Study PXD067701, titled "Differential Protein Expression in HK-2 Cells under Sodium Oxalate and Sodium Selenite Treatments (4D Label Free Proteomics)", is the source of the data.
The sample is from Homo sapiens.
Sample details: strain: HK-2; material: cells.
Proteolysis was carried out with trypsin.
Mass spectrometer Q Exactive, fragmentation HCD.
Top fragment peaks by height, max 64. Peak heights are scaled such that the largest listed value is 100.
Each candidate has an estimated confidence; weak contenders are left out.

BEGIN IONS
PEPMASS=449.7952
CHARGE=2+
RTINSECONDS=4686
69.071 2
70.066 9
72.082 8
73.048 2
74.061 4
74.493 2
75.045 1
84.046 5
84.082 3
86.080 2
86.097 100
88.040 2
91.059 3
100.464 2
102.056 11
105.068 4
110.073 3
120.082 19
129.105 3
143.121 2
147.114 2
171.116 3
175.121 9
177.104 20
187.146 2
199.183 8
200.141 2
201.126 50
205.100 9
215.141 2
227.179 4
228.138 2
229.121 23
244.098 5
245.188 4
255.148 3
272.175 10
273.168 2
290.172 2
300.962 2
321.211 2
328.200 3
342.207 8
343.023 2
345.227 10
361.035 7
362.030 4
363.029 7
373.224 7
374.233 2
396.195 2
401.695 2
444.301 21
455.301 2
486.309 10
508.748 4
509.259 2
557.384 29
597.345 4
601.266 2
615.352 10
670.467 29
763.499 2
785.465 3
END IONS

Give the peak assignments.
175.121	y1 +R
345.227	y3 +GL
444.301	y4 +V
557.384	y5 +L
670.467	y6 +I
229.121	b2 +DI
342.207	b3 +I
328.200	y3-NH3
88.040	a1
201.126	a2
143.121	GL-CO internal
171.116	GL internal
199.183	II-CO internal
227.179	II internal
72.082	imm. V
86.097	imm. L/I

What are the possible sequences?
DIILVGLR (very high)

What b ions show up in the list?
b2 and b3.

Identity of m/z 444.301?
mz=444.301; ion=y4; description=the last 4 residues (VGLR), charge 1+

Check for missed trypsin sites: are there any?
None.